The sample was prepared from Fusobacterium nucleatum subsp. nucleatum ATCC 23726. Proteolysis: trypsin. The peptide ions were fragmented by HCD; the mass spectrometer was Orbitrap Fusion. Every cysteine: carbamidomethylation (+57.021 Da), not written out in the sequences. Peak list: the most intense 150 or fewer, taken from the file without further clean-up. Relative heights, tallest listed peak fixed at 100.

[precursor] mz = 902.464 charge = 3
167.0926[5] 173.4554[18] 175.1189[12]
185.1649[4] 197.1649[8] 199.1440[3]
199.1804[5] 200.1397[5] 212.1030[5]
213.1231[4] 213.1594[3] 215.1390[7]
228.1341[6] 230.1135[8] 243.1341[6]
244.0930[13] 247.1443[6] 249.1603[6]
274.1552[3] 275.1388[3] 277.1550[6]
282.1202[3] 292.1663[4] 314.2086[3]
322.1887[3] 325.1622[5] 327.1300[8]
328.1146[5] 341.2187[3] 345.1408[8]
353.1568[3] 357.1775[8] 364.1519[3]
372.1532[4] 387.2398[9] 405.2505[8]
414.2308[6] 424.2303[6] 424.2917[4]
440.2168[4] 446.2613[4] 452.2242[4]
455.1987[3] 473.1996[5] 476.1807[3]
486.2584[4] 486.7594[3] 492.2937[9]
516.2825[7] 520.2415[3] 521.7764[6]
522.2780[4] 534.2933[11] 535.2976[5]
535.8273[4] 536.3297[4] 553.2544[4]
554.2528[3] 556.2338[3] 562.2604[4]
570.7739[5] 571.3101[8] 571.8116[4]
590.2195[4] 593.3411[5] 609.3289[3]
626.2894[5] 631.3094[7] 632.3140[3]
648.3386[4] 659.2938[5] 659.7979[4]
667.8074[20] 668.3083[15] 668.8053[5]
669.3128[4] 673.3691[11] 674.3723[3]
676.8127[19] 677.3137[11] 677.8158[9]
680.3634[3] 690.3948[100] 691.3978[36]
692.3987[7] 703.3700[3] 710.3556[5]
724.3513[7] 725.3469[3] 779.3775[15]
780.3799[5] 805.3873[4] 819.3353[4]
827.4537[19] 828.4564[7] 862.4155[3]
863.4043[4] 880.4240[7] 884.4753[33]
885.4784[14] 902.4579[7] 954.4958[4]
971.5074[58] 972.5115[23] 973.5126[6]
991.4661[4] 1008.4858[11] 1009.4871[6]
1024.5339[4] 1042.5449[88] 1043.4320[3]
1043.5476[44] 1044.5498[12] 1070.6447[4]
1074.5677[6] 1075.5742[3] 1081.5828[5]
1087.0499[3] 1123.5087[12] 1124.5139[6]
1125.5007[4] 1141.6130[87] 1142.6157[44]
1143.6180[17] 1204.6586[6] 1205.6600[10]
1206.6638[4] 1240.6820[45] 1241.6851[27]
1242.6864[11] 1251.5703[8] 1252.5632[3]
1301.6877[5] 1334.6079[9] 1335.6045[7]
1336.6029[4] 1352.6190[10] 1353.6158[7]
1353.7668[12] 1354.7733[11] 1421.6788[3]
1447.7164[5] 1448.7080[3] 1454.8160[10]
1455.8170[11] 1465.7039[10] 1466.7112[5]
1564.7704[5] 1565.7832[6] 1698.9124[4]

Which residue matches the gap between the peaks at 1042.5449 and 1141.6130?
A difference of 99.0681 is observed; it matches valine (V), residue mass 99.0684.

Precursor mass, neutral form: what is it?
2704.370 Da, which is the difference m/z − 1.00728 multiplied by 3.

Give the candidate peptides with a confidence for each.
KYLENMTQDQTLVVASGHPTGLFR - 99%

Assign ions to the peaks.
690.39 [y6+]; 1042.54 [y10+]; 1141.61 [y11+]; 971.51 [y9+]; 1240.68 [y12+]; 1142.62 [y11+ isotope]; 1043.55 [y10+ isotope]; 691.40 [y6+ isotope]; 884.48 [y8+]; 1241.69 [y12+ isotope]; 972.51 [y9+ isotope]; 667.81 [b11-H2O++]; 676.81 [b11++]; 827.45 [y7+]; 1143.62 [y11+ 2nd isotope]; 668.31 [b11-H2O++ isotope]; 779.38 [b6+]; 885.48 [y8+ isotope]; 244.09 [int(EN)]; 1123.51 [b9+]; 175.12 [y1+]; 1044.55 [y10+ 2nd isotope]; 1353.77 [y13+]; 1354.77 [y13+ isotope]; 1455.82 [y14+ isotope]; 677.31 [b11++ isotope]; 534.29 [b4+]; 1242.69 [y12+ 2nd isotope]; 1008.49 [b8+]; 673.37 [y6-NH3+]; 1352.62 [b11+]; 1465.70 [b12+]; 1454.82 [y14+]; 1334.61 [b11-H2O+]; 492.29 [y4+]; 387.24 [b3-H2O+]; 677.82 [b11++ 2nd isotope]; 405.25 [b3+]; 327.13 [int(TQD-H2O)]; 571.31 [y11++]; 230.11 [int(TQ)]; 357.18 [int(LEN)]; 345.14 [int(TQD)]; 1251.57 [b10+]; 1353.62 [b11+ isotope]; 880.42 [b7+]; 692.40 [y6+ 2nd isotope]; 828.46 [y7+ isotope]; 1335.60 [b11-H2O+ isotope]; 631.31 [b5-NH3+]; 516.28 [b4-H2O+]; 724.35 [b12-H2O++]; 902.46 [p+++]; 215.14 [int(TL)]; 243.13 [int(LE)]; 973.51 [y9+ 2nd isotope]; 1124.51 [b9+ isotope]; 1565.78 [b13+ isotope]; 277.16 [int(YL)]; 1009.49 [b8+ isotope]; 521.78 [y10++]; 414.23 [y7++]; 249.16 [int(YL-CO)]; 668.81 [b11-H2O++ 2nd isotope]; 593.34 [y5+]; 1466.71 [b12+ isotope]; 1564.77 [b13+]; 535.30 [b4+ isotope]; 473.20 [int(TQDQ)]; 780.38 [b6+ isotope]; 212.10 [int(TQ-H2O)]; 626.29 [b10++]; 863.40 [b7-NH3+]; 185.16 [int(LV-CO)]; 1024.53 [y10-H2O+]; 669.31 [b11-H2O++ 3rd isotope]; 292.17 [b2+]; 486.26 [y9++]; 991.47 [b8-NH3+]; 648.34 [b5+]; 1336.60 [b11-H2O+ 2nd isotope]; 372.15 [int(QDQ)]; 553.25 [b9-H2O++]; 562.26 [b9++]; 571.81 [y11++ isotope]; 522.28 [y10++ isotope]; 314.21 [int(TLV)]; 353.16 [int(ASGH)]; 476.18 [int(ENMT)]; 862.42 [b7-H2O+]; 486.76 [y9++ isotope]; 275.14 [b2-NH3+]; 520.24 [int(YLEN)]; 632.31 [b5-NH3+ isotope]; 199.14 [int(VV)]; 674.37 [y6-NH3+ isotope]; 274.16 [b2-H2O+]; 282.12 [int(SGH)]; 322.19 [y2+]; 213.16 [int(LV)]; 1252.56 [b10+ isotope]

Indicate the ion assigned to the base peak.
Identity of m/z 690.3948: y6+ - the last 6 residues (PTGLFR), charge 1+.